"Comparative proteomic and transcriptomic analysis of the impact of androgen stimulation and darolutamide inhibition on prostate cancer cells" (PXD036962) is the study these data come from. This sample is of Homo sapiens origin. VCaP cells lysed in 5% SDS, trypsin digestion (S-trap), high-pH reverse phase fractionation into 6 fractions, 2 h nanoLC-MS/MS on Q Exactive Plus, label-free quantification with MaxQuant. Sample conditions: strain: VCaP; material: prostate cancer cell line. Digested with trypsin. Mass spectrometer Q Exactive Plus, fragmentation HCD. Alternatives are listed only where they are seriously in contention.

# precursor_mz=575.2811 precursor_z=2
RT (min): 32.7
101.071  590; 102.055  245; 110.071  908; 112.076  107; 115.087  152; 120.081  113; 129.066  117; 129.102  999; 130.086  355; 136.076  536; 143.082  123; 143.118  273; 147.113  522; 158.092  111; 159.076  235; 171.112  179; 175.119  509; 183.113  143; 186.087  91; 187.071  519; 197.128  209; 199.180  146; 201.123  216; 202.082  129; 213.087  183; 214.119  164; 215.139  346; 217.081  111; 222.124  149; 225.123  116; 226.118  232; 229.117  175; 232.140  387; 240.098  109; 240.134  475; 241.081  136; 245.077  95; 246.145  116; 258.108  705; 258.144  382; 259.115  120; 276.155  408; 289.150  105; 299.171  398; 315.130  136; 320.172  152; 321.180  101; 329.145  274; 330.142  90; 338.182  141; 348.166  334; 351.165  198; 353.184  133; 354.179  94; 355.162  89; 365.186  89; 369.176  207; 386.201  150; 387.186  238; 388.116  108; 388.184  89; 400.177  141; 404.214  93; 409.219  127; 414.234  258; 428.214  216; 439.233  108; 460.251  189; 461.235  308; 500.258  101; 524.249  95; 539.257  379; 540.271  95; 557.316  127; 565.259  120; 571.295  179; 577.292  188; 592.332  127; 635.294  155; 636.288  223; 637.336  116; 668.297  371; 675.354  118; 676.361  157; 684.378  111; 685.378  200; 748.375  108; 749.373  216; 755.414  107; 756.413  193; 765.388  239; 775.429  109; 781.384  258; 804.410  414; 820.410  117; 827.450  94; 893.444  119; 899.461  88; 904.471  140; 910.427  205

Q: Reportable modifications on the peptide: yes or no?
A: Yes, it bears cyclisation to pyroglutamate on the N-terminus.

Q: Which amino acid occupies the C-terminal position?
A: It is arginine (R).

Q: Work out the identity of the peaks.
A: imm(Q) = 101.071; imm(E) = 102.055; imm(Y) = 136.076; y1-NH3 = 158.092; y1 = 175.119; b2-H2O = 222.124; b2 = 240.134; y2-H2O = 320.172; y2 = 338.182; b3-H2O = 351.165; b3 = 369.176; y4 = 539.257; y5 = 668.297; y6 = 781.384; y7 = 910.427

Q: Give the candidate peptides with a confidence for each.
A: (pyro)-QKELESNYR 99%
Looks chimeric with: GTPQQIDYAR [z=2] - b2 = 159.076; y3 = 409.219; y4 = 524.249; y6 = 765.388; y7 = 893.444